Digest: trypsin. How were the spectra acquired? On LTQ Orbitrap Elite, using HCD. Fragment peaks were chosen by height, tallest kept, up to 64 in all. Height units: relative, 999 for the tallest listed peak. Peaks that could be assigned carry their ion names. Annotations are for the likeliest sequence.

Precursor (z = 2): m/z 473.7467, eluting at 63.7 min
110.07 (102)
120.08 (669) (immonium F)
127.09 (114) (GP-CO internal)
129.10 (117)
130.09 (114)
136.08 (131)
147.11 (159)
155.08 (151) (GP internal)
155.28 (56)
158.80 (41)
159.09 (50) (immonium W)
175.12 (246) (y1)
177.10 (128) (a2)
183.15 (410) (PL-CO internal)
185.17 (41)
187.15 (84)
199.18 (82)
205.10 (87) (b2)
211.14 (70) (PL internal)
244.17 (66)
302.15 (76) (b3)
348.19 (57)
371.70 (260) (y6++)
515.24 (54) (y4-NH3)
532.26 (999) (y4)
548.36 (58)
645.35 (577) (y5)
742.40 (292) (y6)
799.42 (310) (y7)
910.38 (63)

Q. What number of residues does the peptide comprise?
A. Residue count: 8.

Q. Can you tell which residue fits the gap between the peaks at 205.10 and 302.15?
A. Between the peaks lies a gap of 97.05, matching proline (P), for which the residue mass is 97.05.

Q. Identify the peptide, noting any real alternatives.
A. FGPLGWNR
Estimated confidence: 99%
Other contenders: nothing close